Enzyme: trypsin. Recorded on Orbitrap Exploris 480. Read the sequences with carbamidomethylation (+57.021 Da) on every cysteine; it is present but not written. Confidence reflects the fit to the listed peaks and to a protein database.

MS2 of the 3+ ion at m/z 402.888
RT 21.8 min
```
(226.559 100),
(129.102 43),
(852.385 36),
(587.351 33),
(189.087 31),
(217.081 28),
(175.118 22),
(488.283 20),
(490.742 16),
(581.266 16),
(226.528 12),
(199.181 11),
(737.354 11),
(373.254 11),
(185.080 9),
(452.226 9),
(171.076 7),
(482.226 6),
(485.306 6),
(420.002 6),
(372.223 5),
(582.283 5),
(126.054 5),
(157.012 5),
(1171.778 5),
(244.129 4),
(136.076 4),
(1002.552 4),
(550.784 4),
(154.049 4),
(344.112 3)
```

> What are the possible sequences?
IIKDGVENYR, confident, 99%

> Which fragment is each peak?
852.385	y7+
175.118	y1+
490.742	y8++
581.266	y4+
199.181	a2+
737.354	y6+
452.226	y3+
482.226	y8-NH3++
136.076	imm Y

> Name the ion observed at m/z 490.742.
m/z: 490.742 | Ion: y8++ | Description: the last 8 residues (KDGVENYR), charge 2+